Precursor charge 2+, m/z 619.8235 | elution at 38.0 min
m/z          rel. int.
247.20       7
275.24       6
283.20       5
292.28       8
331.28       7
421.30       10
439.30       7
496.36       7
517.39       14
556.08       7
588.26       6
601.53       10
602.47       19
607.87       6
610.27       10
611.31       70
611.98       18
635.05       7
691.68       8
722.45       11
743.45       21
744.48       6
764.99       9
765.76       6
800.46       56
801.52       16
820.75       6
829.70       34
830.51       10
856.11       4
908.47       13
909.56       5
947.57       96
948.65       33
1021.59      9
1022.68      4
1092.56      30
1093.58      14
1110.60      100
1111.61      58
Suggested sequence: KYFGPEGELAK
P(correct): 99%
PTMs: none | Formula: C58H87N13O17 | Explained intensity: 77% | Bond coverage: 8 of 10 | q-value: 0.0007 | Neutral mass: 1237.632 Da
Marked peaks: [(275.24, "b2-NH3"), (292.28, "b2"), (331.28, "y3"), (421.30, "b3-H2O"), (439.30, "b3"), (496.36, "b4"), (517.39, "y5"), (556.08, "y10²⁺"), (611.31, "p-H2O²⁺"), (722.45, "b6"), (743.45, "y7"), (744.48, "y7 M+1"), (800.46, "y8"), (801.52, "y8 M+1"), (908.47, "b8"), (909.56, "b8 M+1"), (947.57, "y9"), (948.65, "y9 M+1"), (1021.59, "b9"), (1022.68, "b9 M+1"), (1092.56, "b10"), (1110.60, "y10"), (1111.61, "y10 M+1")]

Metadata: The sample was obtained from Bacteroides thetaiotaomicron. Sample details: strain: 3731. The proteins were cleaved with trypsin. Spectra were acquired by CID fragmentation; the instrument was LTQ Orbitrap Classic. Low-resolution MS/MS; allow 0.5 m/z on fragment masses.